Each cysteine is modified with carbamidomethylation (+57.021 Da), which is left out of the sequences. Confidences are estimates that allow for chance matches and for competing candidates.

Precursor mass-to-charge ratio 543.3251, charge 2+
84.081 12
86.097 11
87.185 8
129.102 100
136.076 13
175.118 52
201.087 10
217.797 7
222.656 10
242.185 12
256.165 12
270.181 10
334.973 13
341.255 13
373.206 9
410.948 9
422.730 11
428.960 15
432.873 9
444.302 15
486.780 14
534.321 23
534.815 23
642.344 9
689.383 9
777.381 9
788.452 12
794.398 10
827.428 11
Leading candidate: LKVEGDLRR
Certainty: 0.99
Theoretical neutral mass: 1084.6353 Da; Matched intensity: 46%; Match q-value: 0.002; Protein: Small ribosomal subunit protein uS13 (rpsM, A0ABM5M3P9); Residues: 63-71; Neutral mass: 1084.636 Da; Order not shown by the fragments: E4-D6, L7-R8
Matched peaks: y1 (175.118) | y3 (444.302) | y6(2+) (373.206) | y7(2+) (422.730) | y8(2+) (486.780) | b2 (242.185) | b3 (341.255) | b6 (642.344) | y7-NH3 (827.428) | parent-H2O(2+) (534.321) | parent-NH3(2+) (534.815) | K-NH3 immonium (84.081) | L/I immonium (86.097)

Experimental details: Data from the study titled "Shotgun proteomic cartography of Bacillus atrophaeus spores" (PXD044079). The sample comes from Bacillus atrophaeus ATCC 9372. Conditions of this sample: strain: ATCC 9372; material: spores; extract: SDS-PAGE single band, trypsin digest. The proteins had been digested by trypsin. These spectra were measured on Q Exactive HF.